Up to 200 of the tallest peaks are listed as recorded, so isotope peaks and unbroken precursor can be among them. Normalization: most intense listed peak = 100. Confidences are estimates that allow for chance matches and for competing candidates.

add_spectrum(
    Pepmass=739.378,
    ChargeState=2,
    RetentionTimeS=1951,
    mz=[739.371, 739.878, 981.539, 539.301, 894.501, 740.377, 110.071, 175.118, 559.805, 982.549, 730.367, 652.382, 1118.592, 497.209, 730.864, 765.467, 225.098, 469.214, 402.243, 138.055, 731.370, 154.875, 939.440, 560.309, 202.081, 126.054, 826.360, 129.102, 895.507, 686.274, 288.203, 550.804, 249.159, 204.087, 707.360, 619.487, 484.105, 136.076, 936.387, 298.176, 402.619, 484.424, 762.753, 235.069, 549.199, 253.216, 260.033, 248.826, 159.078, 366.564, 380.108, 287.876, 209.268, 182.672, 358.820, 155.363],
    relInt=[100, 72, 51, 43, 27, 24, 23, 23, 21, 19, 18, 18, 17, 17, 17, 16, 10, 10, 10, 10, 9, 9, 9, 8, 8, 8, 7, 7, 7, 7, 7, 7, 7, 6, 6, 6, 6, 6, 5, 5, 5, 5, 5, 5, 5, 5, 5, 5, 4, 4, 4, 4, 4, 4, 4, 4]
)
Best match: SGGASHSELIHNLR
ID confidence: very high
Modified residues: none
Formula: C61H100N22O21
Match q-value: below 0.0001
Source protein: Protein-L-isoaspartate(D-aspartate) O-methyltransferase (PCMT1, P22061)
Location: 5-18
Precursor neutral mass: 1476.741 Da
Stretches of unproven order: S1-G3, A4-S5
Fragment annotation: y1 at 175.12; y2 at 288.20; y3 at 402.24; y4 at 539.30; y5 at 652.38; y6 at 765.47; y7 at 894.50; y8 at 981.54; y9 at 1118.59; y9 2+ at 559.81; b3 at 202.08; b6 at 497.21; b9 at 826.36; b10 at 939.44; y9-H2O 2+ at 550.80; a6 at 469.21; parent-H2O 2+ at 730.37; parent 2+ at 739.37; int SH at 225.10; imm. H at 110.07; y9 2+ 13C at 560.31; parent-H2O 2+ 13C at 730.86; parent-H2O 2+ 13C2 at 731.37; parent 2+ 13C at 739.88; parent 2+ 13C2 at 740.38; y7 13C at 895.51; y8 13C at 982.55

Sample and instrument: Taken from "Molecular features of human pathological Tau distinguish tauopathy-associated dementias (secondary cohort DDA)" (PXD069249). Sample from Homo sapiens. Brain homogenised, sarkosyl-insoluble fraction isolated, FASP digestion with trypsin, C18 desalting; nanoLC (120 min gradient, C18) on Q Exactive, label-free DDA with HCD. Sample conditions: material: brain tissue, Brodmann area 39; extract: sarkosyl-insoluble fraction; clinical group: corticobasal degeneration. The proteins were cleaved with trypsin. Spectra were recorded on Q Exactive HF using HCD fragmentation.